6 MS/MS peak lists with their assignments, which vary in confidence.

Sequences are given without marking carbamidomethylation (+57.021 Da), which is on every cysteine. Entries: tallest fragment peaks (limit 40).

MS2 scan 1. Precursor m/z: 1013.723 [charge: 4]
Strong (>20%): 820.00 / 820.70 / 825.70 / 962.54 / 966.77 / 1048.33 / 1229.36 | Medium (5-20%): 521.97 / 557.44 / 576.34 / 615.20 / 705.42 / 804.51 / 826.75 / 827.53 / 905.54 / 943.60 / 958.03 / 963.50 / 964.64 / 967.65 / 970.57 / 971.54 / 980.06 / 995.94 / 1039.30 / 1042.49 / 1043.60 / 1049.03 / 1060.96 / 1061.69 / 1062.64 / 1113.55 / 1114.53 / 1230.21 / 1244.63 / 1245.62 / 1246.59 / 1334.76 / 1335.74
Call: SNHQEFEAVAMPESLESAYPEGSQVGSEVGTVEGSTALK
Confidence in the match: 90%
Matched intensity: 44%
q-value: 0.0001
Protein match: Transcription termination factor 1 (TTF1, Q15361)
Neutral mass: 4050.863 Da
Order taken from the database: S1-A8, P12-A18, P20-V25, G26-E28, G34-K39
Assignments:
* 966.77 = y(20) 2+
* 962.54 = y(10)
* 1048.33 = y(21) 2+
* 557.44 = b(10) 2+
* 963.50 = y(10) isotope
* 1113.55 = b(10)
* 1244.63 = b(11)
* 1061.69 = y(11)
* 1245.62 = b(11) isotope
* 705.42 = y(7)
* 1062.64 = y(11) isotope
* 1114.53 = b(10) isotope
* 905.54 = y(9)
* 576.34 = y(6)
* 1043.60 = y(11)-H2O
* 1334.76 = y(14)
* 943.60 = b(8)
* 521.97 = b(9) 2+
* 1042.49 = b(9)
* 1335.74 = y(14) isotope
* 804.51 = y(8)
* 1060.96 = b(19) 2+

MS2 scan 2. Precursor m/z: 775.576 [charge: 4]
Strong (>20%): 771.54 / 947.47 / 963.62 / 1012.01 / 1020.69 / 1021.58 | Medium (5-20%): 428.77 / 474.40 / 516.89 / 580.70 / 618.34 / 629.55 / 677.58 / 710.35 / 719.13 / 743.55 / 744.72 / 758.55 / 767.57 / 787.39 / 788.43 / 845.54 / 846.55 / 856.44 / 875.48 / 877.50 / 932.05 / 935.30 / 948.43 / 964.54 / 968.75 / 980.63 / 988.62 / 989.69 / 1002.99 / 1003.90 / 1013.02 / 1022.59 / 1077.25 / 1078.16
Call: LYHTTGNCINGDDCM[+15.9949]FSHDPLTEETR
Confidence in the match: 90%
Matched intensity: 37%
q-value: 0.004
Protein match: Zinc finger CCCH domain-containing protein 4 (ZC3H4, Q9UPT8)
Neutral mass: 3098.275 Da
Order taken from the database: L1-N7, D13-D19, P20-R26
Assignments:
* 1020.69 = y(17) 2+
* 963.62 = y(16) 2+
* 947.47 = b(8)
* 474.40 = b(8) 2+
* 948.43 = b(8) isotope
* 845.54 = y(7)
* 877.50 = y(14) 2+
* 787.39 = b(7)
* 935.30 = y(15) 2+
* 1077.25 = y(18) 2+

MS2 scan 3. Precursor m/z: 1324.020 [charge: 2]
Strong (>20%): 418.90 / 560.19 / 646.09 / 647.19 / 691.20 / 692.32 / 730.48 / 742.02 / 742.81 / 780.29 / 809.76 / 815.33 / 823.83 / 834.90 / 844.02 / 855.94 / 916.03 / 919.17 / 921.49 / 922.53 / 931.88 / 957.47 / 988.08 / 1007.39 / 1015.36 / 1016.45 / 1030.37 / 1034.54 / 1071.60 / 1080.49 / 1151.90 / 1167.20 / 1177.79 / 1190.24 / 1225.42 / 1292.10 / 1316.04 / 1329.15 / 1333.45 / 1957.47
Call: SM[+15.9949]VEDLQSEESDEDDSSSGEEAAGK
Confidence in the match: 60%
Neutral mass: 2646.025 Da
Assignments:
* 691.20 = b(6)
* 1007.39 = a(9)
* 692.32 = b(6) isotope
* 742.02 = y(15) 2+
* 922.53 = y(10)
* 560.19 = b(5)-H2O

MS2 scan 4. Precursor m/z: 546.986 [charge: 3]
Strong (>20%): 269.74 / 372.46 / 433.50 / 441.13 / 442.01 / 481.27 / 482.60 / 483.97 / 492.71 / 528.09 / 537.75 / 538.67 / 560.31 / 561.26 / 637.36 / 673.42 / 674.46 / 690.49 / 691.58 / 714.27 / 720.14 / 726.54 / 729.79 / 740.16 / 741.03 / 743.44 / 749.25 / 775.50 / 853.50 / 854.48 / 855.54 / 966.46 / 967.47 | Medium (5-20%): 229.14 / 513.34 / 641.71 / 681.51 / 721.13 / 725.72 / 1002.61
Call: LRVLLENQITHFR
Confidence in the match: 90%
Matched intensity: 24%
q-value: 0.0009
Protein match: Calcium-dependent secretion activator 1 (CADPS, Q9ULU8)
Neutral mass: 1637.936 Da
Order taken from the database: L1-Q8, T10-R13
Assignments:
* 673.42 = y(5)
* 560.31 = y(4)
* 966.46 = b(8)
* 674.46 = y(5) isotope
* 483.97 = b(8) 2+
* 561.26 = y(4) isotope
* 967.47 = b(8) isotope

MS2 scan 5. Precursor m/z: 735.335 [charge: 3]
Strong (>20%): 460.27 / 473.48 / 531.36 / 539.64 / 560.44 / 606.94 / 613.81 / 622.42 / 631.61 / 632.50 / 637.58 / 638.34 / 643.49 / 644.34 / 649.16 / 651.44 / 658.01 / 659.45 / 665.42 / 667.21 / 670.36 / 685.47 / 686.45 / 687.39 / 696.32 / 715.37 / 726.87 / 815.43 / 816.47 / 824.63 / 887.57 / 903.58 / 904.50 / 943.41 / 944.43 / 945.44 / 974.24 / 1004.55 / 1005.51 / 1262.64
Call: EEPLSEEEPCTSTAIASPEK
Confidence in the match: 99%
Matched intensity: 44%
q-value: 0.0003
Protein match: Nucleolar protein 58 (NOP58, Q9Y2X3)
Neutral mass: 2202.983 Da
Order taken from the database: E1-E6, P9-C10, S17-K20
Assignments:
* 631.61 = y(12) 2+
* 1004.55 = y(10)
* 943.41 = b(8)
* 816.47 = y(8)
* 715.37 = y(7)
* 651.44 = b(11) 2+
* 685.47 = b(6)
* 531.36 = y(5)
* 644.34 = y(6)
* 1005.51 = y(10) isotope
* 460.27 = y(4)
* 944.43 = b(8) isotope
* 903.58 = y(9)
* 696.32 = y(13) 2+
* 622.42 = y(12)-H2O 2+

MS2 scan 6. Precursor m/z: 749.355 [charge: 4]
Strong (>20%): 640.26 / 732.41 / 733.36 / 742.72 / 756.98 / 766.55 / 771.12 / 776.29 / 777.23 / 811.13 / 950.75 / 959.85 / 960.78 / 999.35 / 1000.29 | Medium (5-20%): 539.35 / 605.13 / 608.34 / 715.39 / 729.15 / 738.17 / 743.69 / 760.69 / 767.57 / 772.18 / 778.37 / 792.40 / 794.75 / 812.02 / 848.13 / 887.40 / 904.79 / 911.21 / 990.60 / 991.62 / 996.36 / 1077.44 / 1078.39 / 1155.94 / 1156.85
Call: EAGTDMQESQPTVGLDDETPQLLGPTHK
Confidence in the match: 90%
Matched intensity: 26%
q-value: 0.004
Protein match: Transcription termination factor 1 (TTF1, Q15361)
Neutral mass: 2993.391 Da
Order taken from the database: E1-M6, E8-Q10, T12-V13, G14-T19, P20-L23, G24-K28
Assignments:
* 959.85 = y(18) 2+
* 733.36 = b(7)
* 811.13 = y(15) 2+
* 640.26 = y(18) 3+
* 605.13 = b(6)
* 990.60 = y(9)
* 911.21 = y(17) 2+
* 1077.44 = b(10)
* 539.35 = y(5)

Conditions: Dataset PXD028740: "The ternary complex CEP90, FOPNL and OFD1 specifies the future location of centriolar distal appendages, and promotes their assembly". Origin (species): Homo sapiens. Cleavage enzyme: trypsin. Recorded with CID fragmentation (instrument: Orbitrap Fusion). Fragment tolerance: 0.5 m/z.